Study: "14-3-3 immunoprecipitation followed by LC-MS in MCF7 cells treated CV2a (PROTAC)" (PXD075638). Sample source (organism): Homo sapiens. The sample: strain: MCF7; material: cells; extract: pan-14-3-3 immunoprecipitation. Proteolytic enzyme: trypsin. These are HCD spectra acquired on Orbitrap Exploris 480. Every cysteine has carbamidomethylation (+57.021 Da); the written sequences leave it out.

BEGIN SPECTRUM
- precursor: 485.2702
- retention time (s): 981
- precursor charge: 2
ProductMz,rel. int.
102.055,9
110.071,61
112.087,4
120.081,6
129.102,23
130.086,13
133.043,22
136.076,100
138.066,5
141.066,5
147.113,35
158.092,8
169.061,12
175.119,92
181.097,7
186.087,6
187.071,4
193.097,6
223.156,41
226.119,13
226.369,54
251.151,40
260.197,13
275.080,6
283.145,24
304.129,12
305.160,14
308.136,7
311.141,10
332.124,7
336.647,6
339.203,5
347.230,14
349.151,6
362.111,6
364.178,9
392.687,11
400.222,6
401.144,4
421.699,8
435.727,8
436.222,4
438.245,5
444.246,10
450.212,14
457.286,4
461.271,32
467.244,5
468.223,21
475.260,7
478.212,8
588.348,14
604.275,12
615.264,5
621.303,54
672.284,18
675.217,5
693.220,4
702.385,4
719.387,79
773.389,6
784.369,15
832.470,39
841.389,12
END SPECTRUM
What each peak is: y1+ +R 175.119; y4+ +TAQ 475.260; y5+ +I 588.348; y6+ +M 719.387; y7+ +L 832.470; b2+ +HL 251.151; y1-NH3+ 158.092; b3-H2O+ 364.178; a2+ 223.156; immonium H 110.071; immonium R-NH3 112.087
Candidates:
  HLMITAQR	near certain, 99%
Mods: none
Theoretical neutral mass: 968.5226 Da
Intensity explained: 35%
Bonds covered: 5 of 7
Protein: Intermembrane lipid transfer protein VPS13D (VPS13D, Q5THJ4)
Protein positions: 3929-3936
Neutral mass: 968.526 Da
Likely co-fragmented peptide: EGYCNSLK/2 at m/z 485.72, with y1+ 147.113; b2+ 187.071; y2+ 260.197; y3+ 347.230; y4+ 461.271; y5+ 621.303; y6+ 784.369; y7+ 841.389